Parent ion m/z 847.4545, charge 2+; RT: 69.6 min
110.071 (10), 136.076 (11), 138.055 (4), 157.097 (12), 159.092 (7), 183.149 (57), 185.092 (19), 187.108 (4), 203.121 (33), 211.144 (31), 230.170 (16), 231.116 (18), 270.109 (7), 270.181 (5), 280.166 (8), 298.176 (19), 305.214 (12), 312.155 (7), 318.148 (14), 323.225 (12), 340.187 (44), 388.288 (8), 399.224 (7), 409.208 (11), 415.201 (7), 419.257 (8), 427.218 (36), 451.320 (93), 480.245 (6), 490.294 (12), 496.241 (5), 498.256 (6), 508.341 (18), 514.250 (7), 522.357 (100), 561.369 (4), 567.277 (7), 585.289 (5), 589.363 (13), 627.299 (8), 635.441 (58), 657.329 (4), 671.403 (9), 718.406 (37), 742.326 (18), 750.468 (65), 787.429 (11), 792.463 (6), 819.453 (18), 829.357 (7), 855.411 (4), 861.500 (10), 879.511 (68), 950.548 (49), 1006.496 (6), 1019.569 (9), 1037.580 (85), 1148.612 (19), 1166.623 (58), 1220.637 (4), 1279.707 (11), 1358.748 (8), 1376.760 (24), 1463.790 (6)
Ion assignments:
451.320 → y1 +K[TMTpro]
522.357 → y2 +A
635.441 → y3 +L
750.468 → y4 +D
879.511 → y5 +E
950.548 → y6 +A
1037.580 → y7 +S
1166.623 → y8 +E
1279.707 → y9 +I
1376.760 → y10 +P
1463.790 → y11 +S
231.116 → b2 +MV
318.148 → b3 +S
415.201 → b4 +P
657.329 → b6 +IE
861.500 → y5-H2O
1019.569 → y7-H2O
1148.612 → y8-H2O
1358.748 → y10-H2O
203.121 → a2
157.097 → internal SP-CO
183.149 → internal PI-CO
185.092 → internal SP
187.108 → internal VS
211.144 → internal PI
280.166 → internal SPI-H2O
298.176 → internal SPI
340.187 → internal PIE
427.218 → internal SPIE
498.256 → internal PIESA
627.299 → internal PIESAE
305.214 → intact tag
Possible peptides:
1. MVSPIESAEDLAK[TMTpro] (prob. 99%)
PTMs: a TMTpro tag on K13; Chemical formula: C67[13C]7H125N15[15N]2O25S; Share of listed intensity explained: 76%; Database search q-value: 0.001; Stretches of unproven order: M1-V2

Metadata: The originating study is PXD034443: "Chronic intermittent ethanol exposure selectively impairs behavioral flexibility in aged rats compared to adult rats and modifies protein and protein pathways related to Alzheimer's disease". Species: Rattus norvegicus. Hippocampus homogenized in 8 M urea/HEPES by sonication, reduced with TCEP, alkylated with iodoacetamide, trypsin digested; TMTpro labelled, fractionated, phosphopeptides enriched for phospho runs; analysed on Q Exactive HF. Sample conditions: material: hippocampus; time: young adult (8 weeks old at start); tmt mix: ethanol gavage and water gavage rats; fraction: 13. Enzymatic digestion was performed using trypsin. The instrument in this experiment was Q Exactive HF.